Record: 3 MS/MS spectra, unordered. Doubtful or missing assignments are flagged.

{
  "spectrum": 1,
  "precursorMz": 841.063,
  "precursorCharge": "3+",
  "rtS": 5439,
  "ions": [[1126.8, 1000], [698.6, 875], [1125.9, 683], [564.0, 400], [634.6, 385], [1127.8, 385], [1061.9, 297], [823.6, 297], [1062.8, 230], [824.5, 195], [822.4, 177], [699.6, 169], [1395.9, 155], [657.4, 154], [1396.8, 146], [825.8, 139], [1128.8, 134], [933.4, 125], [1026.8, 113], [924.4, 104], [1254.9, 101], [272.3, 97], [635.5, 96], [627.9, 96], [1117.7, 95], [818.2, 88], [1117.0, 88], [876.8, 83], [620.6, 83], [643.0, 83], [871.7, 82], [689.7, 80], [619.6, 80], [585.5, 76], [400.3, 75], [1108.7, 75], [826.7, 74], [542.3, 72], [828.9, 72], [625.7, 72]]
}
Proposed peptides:
1. DDDGALHAAC[Propionamide]QVQPSATLDAAQPR (35%)
Assignments: 272.3 [y2]; 400.3 [y3]; 542.3 [y5]; 564.0 [y11++]; 625.7 [b12-H2O++]; 627.9 [y12++]; 634.6 [b12++]; 657.4 [y6]; 689.7 [b13-H2O++]; 698.6 [b13++]; 825.8 [b16++]; 828.9 [y15++]; 871.7 [y8]; 876.8 [b17++]; 933.4 [b18++]; 1061.9 [b21++]; 1108.7 [y11-H2O]; 1125.9 [b22++]; 1126.8 [y11]; 1127.8 [y11 M+1]; 1254.9 [y12]; 1395.9 [b13]; 1396.8 [b13 M+1]

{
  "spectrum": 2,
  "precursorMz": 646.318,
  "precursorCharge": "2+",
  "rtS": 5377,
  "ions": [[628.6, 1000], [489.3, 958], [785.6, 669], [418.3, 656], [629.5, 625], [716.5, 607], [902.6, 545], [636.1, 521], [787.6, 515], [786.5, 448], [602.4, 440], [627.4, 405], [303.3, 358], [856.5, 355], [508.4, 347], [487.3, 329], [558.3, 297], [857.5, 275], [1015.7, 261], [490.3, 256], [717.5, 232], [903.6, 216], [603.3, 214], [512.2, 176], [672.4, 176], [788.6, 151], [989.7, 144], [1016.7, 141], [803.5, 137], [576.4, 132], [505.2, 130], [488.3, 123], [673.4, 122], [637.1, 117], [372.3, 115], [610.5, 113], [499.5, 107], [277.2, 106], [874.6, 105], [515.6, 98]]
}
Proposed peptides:
1. SFSSPPSPSN[Deamidated]KR (75%)
2. GYREIPEGNEK (5%)
Assignments (first sequence): 303.3 [y2]; 418.3 [y3]; 505.2 [y4]; 602.4 [y5]; 672.4 [y6-NH3 or b7-H2O]; 786.5 [y7]; 787.6 [b8]; 788.6 [b8 M+1]; 874.6 [b9]

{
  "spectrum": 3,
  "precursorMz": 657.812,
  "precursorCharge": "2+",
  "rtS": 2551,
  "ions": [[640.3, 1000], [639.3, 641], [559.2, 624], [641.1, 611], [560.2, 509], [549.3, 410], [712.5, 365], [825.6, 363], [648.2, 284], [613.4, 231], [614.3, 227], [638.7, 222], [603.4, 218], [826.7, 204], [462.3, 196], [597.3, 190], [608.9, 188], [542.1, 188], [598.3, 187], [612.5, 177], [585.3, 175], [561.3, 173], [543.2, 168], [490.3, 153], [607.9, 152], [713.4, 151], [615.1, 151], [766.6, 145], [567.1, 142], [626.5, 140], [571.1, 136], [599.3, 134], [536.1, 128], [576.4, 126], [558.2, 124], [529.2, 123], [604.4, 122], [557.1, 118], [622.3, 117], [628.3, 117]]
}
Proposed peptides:
1. SSQ[Deamidated]SVLYSSNNK (95%)
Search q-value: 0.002
Assignments: 462.3 [y4]; 490.3 [b5]; 549.3 [y5]; 585.3 [b6-H2O]; 603.4 [b6]; 712.5 [y6]; 713.4 [y6 M+1]; 766.6 [b7]; 825.6 [y7]; 826.7 [y7 M+1]

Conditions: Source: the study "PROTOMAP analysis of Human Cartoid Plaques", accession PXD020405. Sample organism: Homo sapiens. The study compares the proteome of ruptured (ulcerated) regions of human carotid atherosclerotic plaques with stable plaque tissue from the same specimens, using the PROTOMAP approach. Sample conditions: material: carotid atherosclerotic plaque tissue; clinical group: carotid atherosclerosis; method: SDS-PAGE in-gel tryptic digest, label-free LC-MS/MS; fraction: gel band 18. Protease used: trypsin. Fragmentation was done with CID. MS2 resolution: low (0.5 m/z tolerance).